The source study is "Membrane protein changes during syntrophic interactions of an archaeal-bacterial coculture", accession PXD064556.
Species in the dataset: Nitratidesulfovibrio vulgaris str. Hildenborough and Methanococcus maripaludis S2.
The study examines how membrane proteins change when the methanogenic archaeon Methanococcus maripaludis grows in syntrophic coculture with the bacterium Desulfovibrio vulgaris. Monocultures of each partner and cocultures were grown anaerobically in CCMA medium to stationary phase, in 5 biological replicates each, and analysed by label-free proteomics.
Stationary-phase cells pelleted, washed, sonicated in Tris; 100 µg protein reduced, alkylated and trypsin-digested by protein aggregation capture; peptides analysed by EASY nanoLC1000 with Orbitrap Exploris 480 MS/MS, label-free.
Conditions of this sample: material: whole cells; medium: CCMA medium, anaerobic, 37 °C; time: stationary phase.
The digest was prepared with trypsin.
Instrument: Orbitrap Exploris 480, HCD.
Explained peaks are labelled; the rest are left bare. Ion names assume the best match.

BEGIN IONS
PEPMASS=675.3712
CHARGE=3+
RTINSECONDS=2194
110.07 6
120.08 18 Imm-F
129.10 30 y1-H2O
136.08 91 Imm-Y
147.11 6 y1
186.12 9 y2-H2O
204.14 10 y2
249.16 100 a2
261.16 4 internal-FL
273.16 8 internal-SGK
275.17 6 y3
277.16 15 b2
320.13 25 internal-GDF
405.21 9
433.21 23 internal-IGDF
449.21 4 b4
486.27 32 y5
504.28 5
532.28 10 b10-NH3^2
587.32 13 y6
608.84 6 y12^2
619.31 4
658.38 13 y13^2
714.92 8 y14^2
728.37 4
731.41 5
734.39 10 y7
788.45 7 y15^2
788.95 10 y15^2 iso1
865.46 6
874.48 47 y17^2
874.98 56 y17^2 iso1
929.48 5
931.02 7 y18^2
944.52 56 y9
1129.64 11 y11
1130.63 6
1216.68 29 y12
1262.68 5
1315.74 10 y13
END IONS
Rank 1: YIGDFLVSGKPLFTPNAGK
Match confidence: 99%
Calculated monoisotopic mass: 2023.0779 Da; Precursor mass error: +6.9 ppm; Protein: ABC transporter, periplasmic substrate-binding protein (DVU_0745, Q72E34); Protein's organism: Nitratidesulfovibrio vulgaris; Neutral mass: 2023.092 Da; Order not fixed by the main ion series: G3-D4, G9-K10, P11-L12, P15-N16